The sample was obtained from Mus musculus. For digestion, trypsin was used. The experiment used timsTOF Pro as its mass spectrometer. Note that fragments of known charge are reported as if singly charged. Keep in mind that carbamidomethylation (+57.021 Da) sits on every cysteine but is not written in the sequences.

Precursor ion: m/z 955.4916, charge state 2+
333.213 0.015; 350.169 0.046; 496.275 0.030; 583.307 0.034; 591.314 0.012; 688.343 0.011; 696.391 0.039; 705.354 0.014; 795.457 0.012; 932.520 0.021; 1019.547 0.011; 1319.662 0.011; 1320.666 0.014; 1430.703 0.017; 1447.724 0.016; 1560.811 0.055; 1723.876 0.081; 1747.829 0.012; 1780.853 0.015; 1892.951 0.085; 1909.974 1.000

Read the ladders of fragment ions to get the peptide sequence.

For precursor m/z 955.4916 and charge 2+: neutral mass 1908.969 Da.

y ladder as read from the C-terminus, with water plus a proton (19.018) as the base:
y ion 333.213: +314.195 = residues left unassigned
y ion 496.275: +163.062 = Y
y ion 583.307: +87.032 = S
y ion 696.391: +113.084 = L/I
y ion 795.457: +99.066 = V
y ion 932.520: +137.063 = H
y ion 1019.547: +87.027 = S
y ion 1319.662: +300.115 = perhaps H + Y, or N + W (order unknown)
y ion 1447.724: +128.062 = Q
y ion 1560.811: +113.087 = L/I
y ion 1723.876: +163.065 = Y
From the last y ion up to MH+: 186.10 = perhaps S + V (order unknown)

b series from the N-terminal end, starting value H+ (1.007):
b ion 350.169: +349.162 = perhaps W + Y (order unknown)
b ion 591.314: +241.145 = perhaps L/I + Q (order unknown)
b ion 705.354: +114.040 = N

From b 705.354, y 1019.547 and the neutral mass: 186.08 = W

From these steps alone: [gap 186.10]YLQNWSHVLSY[gap 314.195]. L = Leu or Ile.

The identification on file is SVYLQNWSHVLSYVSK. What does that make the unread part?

SV weighs 186.100, for the gap of 186.10.
VSK weighs 314.195, for the gap of 314.195.
The peptide's calculated mass is 1908.973 Da.

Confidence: near certain
Identified fragments:
333.213	y3
350.169	b3
496.275	y4
583.307	y5
591.314	b5
696.391	y6
705.354	b6
795.457	y7
932.520	y8
1019.547	y9
1319.662	y11
1320.666	y11 M+1
1430.703	y12-NH3
1447.724	y12
1560.811	y13
1723.876	y14
1909.974	precursor